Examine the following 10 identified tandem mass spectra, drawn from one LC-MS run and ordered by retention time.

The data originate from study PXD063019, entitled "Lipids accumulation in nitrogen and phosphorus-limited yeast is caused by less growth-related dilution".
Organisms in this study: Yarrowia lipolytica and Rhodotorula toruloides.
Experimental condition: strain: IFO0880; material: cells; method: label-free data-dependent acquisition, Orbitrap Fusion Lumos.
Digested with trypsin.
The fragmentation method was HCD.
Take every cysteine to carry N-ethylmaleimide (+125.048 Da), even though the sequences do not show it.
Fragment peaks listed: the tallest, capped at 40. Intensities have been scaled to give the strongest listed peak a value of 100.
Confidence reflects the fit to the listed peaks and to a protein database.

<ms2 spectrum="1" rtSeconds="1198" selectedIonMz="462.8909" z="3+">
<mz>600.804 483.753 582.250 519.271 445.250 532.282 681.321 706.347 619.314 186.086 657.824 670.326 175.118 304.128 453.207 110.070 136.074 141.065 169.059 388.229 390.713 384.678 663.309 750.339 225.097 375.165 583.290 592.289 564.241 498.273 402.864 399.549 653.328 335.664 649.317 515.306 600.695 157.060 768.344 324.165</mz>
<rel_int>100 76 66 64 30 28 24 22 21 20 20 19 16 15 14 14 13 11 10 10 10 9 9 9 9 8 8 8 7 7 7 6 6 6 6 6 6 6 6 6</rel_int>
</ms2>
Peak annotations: 110.070 immonium H; 175.118 y1; 225.097 b2; 324.165 b3; 384.678 b7++; 388.229 y4; 445.250 y5; 453.207 b4; 532.282 y6; 564.241 b5-H2O; 582.250 b5; 619.314 y7; 663.309 b6-H2O; 681.321 b6; 706.347 y8; 750.339 b7-H2O; 768.344 b7
Likeliest peptide: HSVEEVSSSGGGVR (prob. 99%)
Formula: C55H91N19O23 | Cleavages seen: 10 of 13

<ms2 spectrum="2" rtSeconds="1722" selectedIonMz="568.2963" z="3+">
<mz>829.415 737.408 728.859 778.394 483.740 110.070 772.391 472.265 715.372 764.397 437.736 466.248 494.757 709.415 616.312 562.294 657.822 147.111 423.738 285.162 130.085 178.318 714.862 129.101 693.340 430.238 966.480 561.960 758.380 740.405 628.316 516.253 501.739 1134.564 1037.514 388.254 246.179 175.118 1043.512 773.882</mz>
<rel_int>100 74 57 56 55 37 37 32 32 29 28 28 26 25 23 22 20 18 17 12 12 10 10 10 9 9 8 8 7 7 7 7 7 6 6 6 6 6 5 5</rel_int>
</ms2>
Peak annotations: 110.070 immonium H; 175.118 y1; 285.162 b5++; 430.238 y4; 437.736 b8++; 466.248 b9++; 472.265 b4; 483.740 y10++; 494.757 b10++; 562.294 precursor-H2O+++; 616.312 y13++; 628.316 b13-H2O++; 709.415 a7; 715.372 y7; 737.408 b7; 772.391 y8; 773.882 y16++; 829.415 y9; 966.480 y10; 1037.514 y11; 1134.564 y12
Likeliest peptide: RFPAPPAHGGPSTPSAR (prob. 99%)
Formula: C75H115N25O21 | Cleavages seen: 10 of 16

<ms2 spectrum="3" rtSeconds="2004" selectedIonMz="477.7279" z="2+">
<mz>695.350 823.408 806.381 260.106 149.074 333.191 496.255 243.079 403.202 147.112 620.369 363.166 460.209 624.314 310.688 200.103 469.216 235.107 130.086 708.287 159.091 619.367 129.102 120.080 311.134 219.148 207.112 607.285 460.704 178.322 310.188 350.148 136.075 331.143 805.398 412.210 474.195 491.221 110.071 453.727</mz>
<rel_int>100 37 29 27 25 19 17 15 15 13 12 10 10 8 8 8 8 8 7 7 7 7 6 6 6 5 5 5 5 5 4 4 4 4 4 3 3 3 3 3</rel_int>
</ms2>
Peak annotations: 129.102 y1-H2O; 130.086 y1-NH3; 136.075 immonium Y; 147.112 y1; 159.091 immonium W; 200.103 int QA; 243.079 b2-NH3; 260.106 b2; 331.143 b3; 333.191 y2; 350.148 int YW; 363.166 int AQY; 412.210 y6++; 469.216 precursor-NH3++; 491.221 int QAQY; 496.255 y3; 607.285 y4-NH3; 624.314 y4; 695.350 y5; 806.381 y6-NH3; 823.408 y6
Likeliest peptide: MQAQYWK (prob. 99%)
Formula: C44H63N11O11S | Cleavages seen: 6 of 6

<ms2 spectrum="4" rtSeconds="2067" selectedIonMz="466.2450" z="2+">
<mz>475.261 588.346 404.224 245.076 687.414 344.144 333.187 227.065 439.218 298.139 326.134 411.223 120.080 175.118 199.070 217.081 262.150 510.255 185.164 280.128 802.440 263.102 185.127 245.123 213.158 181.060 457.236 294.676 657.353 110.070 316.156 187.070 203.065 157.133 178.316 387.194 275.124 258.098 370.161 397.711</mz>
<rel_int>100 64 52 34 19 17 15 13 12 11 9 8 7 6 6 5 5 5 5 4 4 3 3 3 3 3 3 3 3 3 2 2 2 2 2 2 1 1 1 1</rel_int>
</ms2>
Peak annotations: 157.133 int LA-CO; 175.118 y1; 185.127 int LA; 185.164 int VL-CO; 213.158 int VL; 217.081 a2; 227.065 b2-H2O; 245.076 b2; 245.123 y2-NH3; 262.150 y2; 294.676 y6++; 326.134 b3-H2O; 333.187 y3; 344.144 b3; 387.194 y4-NH3; 404.224 y4; 439.218 b4-H2O; 475.261 y5; 510.255 b5-H2O; 588.346 y6; 687.414 y7; 802.440 y8
Likeliest peptide: EDVLAAASR (prob. 99%)
Formula: C38H66N12O15 | Cleavages seen: 8 of 8

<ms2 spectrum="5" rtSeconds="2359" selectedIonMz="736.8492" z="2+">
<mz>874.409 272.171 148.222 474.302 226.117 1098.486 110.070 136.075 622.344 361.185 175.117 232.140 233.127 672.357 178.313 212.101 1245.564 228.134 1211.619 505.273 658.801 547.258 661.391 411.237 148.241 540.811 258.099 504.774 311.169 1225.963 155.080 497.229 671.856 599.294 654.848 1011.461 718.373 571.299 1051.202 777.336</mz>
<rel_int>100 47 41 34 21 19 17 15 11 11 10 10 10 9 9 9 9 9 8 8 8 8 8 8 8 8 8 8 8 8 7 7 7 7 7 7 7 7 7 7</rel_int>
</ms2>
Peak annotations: 110.070 immonium H; 175.117 y1; 228.134 b3; 232.140 y2; 361.185 y3; 497.229 y9-H2O++; 547.258 y5; 571.299 a6; 599.294 b6; 658.801 y12++; 874.409 y8; 1011.461 y9; 1098.486 y10; 1245.564 y11
Likeliest peptide: GVAFSHPMVGEEGR (prob. 99%)
Formula: C63H97N19O20S | Cleavages seen: 9 of 13

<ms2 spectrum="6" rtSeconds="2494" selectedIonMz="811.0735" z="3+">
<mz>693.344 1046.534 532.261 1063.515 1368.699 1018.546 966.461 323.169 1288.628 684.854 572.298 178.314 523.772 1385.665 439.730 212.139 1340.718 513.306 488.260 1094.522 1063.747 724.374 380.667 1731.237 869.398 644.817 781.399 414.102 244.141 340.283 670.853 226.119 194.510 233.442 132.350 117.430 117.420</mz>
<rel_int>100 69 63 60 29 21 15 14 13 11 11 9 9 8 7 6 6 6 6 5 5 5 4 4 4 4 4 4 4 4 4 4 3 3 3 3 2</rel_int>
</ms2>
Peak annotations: 226.119 int PQ; 244.141 b2; 323.169 int PPQ; 439.730 b9++; 523.772 b11++; 532.261 y11++; 572.298 b12++; 644.817 y13++; 684.854 b14++; 693.344 y14++; 724.374 b7; 781.399 b8; 966.461 y10; 1018.546 a11; 1046.534 b11; 1063.515 y11; 1288.628 y13; 1368.699 b14
Likeliest peptide: SRPPSAQGPPAPPQPPSSTGTGFGR (prob. 90%)
Formula: C105H163N33O34 | Cleavages seen: 8 of 24

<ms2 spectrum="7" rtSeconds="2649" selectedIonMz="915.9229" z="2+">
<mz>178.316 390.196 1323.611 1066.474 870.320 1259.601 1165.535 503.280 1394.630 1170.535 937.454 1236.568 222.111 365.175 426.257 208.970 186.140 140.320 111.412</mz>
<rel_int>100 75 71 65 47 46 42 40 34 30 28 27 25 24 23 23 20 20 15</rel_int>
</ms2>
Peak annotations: 390.196 y4; 503.280 y5; 1066.474 y10; 1165.535 y11; 1236.568 y12; 1259.601 y13-CH4SO; 1323.611 y13; 1394.630 y14
Likeliest peptide: FTSTASAVEDM(ox)TAIGEGK (prob. 90%)
Formula: C76H123N19O31S | Cleavages seen: 7 of 17

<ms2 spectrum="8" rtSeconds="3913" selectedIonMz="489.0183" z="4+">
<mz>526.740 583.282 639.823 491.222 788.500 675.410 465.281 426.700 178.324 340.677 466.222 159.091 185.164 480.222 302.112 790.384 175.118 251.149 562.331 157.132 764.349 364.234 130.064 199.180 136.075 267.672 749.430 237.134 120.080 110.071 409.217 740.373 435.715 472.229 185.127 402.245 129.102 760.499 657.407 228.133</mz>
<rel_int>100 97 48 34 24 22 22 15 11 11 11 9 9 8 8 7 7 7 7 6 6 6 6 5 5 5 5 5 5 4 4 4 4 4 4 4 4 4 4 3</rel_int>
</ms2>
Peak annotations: 110.071 immonium H; 136.075 immonium Y; 157.132 int LA-CO; 175.118 y1; 185.127 int LA; 251.149 b2; 340.677 y5++; 364.234 b3; 409.217 y3; 426.700 y7++; 465.281 b4; 491.222 y8++; 526.740 y9++; 562.331 b5; 583.282 y10++; 639.823 y11++; 657.407 b6-H2O; 675.410 b6; 788.500 b7
Likeliest peptide: IHLTPLLLAEGDRDAYR (prob. 99%)
Formula: C87H141N25O26 | Cleavages seen: 12 of 16

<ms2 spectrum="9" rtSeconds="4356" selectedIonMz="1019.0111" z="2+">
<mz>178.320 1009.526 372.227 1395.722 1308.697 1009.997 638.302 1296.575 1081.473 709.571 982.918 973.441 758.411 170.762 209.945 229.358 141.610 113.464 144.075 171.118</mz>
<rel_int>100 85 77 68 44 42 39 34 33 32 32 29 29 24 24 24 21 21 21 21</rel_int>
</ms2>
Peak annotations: 372.227 y3; 1009.526 y8; 1009.997 precursor-H2O++; 1308.697 y10; 1395.722 y11
Likeliest peptide: EAAELQSWIVNTHWPQK (prob. 90%)
Formula: C93H137N25O27 | Cleavages seen: 4 of 16

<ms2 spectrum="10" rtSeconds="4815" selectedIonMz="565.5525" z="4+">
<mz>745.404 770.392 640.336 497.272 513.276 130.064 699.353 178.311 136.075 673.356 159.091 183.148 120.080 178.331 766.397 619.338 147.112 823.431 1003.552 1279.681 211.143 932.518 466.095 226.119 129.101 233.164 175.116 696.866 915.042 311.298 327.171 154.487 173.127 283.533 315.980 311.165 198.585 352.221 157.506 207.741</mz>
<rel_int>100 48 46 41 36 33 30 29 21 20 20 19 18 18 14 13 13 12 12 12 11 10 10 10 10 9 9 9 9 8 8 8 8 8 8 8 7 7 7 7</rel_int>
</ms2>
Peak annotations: 120.080 immonium F; 129.101 y1-H2O; 147.112 y1; 159.091 immonium W; 183.148 int PI-CO; 211.143 int PI; 497.272 y13+++; 513.276 b5; 619.338 y5; 640.336 y11++; 699.353 b6; 745.404 y13++; 770.392 b7; 932.518 y8; 1003.552 y9
Likeliest peptide: RGALDWAPIFEAANKPVFEK (prob. 90%)
Formula: C106H159N27O28 | Cleavages seen: 8 of 19